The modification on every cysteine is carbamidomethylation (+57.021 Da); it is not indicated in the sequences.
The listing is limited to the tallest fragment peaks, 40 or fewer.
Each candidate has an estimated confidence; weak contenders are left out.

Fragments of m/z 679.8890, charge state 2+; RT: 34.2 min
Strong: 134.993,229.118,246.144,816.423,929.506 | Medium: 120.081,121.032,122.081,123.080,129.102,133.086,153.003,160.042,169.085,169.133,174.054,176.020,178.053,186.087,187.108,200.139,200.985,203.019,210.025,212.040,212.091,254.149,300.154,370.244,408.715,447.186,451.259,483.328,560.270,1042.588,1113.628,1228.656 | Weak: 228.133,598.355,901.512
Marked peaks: 246.144 (y2 +NL), 370.244 (b3 +KQL), 483.328 (b4 +L), 598.355 (b5 +D), 816.423 (b6 +W[+31.9898]), 408.715 (b6 2+), 929.506 (b7 +L), 1042.588 (b8 +L), 1113.628 (b9 +A), 228.133 (y2-H2O), 229.118 (y2-NH3), 300.154 (y3-NH3), 901.512 (a7), 447.186 (internal LDW[+31.9898]), 560.270 (internal LLDW[+31.9898])
Best match: KQLLDW[+31.9898]LLANL
Confidence: 0.90
Lower-ranked matches: none in contention
Formula: C63H103N15O18 | Precursor mass error: +2.1 ppm | Explained intensity: 43% | Bonds covered: 7 of 10 | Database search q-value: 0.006

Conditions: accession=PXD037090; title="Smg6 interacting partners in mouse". The sample was obtained from Mus musculus. Sample details: material: testis lysate; treatment: immunoprecipitation with anti-SMG7. Protein cleavage by trypsin. Instrument = LTQ Orbitrap Elite; fragmentation = HCD.